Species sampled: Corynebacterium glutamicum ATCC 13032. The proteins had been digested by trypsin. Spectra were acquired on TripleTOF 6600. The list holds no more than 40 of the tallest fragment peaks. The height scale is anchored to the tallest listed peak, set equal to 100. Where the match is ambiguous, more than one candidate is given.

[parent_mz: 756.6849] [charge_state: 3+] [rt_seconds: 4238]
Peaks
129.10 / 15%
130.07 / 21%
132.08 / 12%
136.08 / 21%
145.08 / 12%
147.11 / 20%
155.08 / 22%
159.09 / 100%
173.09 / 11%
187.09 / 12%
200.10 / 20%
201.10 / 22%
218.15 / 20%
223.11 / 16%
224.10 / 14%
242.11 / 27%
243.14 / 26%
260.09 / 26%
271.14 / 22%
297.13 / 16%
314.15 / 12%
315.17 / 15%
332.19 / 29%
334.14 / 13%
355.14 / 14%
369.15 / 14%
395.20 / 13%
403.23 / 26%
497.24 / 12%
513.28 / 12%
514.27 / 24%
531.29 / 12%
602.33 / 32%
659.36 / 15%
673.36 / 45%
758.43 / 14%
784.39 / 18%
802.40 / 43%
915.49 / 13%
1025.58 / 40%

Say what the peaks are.
y1-H2O+	129.10
imm(Y)	136.08
y1+	147.11
b2-H2O+	155.08
imm(W)	159.09
b2+	173.09
internal AQ	200.10
y2+	218.15
b3-H2O+	242.11
internal LE	243.14
internal AAQ	271.14
y3-NH3+	315.17
y3+	332.19
y4+	403.23
y5-NH3+	514.27
y5+	531.29
y6+	602.33
y7+	673.36
y8-H2O+	784.39
y8+	802.40
y9+	915.49

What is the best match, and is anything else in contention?
ATSYLEENSGDWLEAAQANAK [confident]

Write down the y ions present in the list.
y1, y2, y3, y4, y5, y6, y7, y8 and y9.

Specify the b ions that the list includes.
b2.